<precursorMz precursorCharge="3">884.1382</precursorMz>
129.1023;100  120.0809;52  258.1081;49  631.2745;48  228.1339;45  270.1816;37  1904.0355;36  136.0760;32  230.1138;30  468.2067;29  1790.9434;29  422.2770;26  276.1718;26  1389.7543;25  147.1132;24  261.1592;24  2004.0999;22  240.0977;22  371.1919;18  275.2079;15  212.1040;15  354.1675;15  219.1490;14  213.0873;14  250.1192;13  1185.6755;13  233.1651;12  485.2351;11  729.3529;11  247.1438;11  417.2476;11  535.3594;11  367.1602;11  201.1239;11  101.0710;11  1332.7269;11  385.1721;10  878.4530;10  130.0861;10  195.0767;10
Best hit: QELNYVLSNSLGFGGHNATLIFKK - secure
Modified residues: none
Formula: C121H188N32O35
Calculated mass: 2649.3915 Da
Error: +0.5 ppm
Share of listed intensity explained: 82%
Bond coverage: 12 of 23
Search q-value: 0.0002
Annotated peaks: 101.07 = a1, 120.08 = imm. F, 129.10 = y1-H2O, 130.09 = y1-NH3, 136.08 = imm. Y, 147.11 = y1, 201.12 = int. LS, 228.13 = int. LN, 230.11 = a2, 233.17 = int. IF-CO, 240.10 = b2-H2O, 258.11 = b2, 261.16 = int. IF, 275.21 = y2, 276.17 = int. FK, 354.17 = b3-NH3, 371.19 = b3, 422.28 = y3, 468.21 = b4-NH3, 485.24 = b4, 535.36 = y4, 631.27 = b5-NH3, 729.35 = b6-H2O, 878.45 = p-NH3+++, 1185.68 = y11, 1332.73 = y12, 1389.75 = y13, 1790.94 = y17, 1904.04 = y18

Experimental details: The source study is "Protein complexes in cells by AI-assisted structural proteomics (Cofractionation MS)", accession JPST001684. Organism of origin: Bacillus subtilis subsp. subtilis str. 168. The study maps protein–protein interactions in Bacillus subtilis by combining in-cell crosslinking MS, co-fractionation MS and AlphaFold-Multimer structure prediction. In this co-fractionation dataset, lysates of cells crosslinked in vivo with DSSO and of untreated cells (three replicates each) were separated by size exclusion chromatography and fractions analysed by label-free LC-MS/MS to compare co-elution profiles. Experimental condition: strain: 168. The proteins underwent trypsin digestion. The instrument was Q Exactive.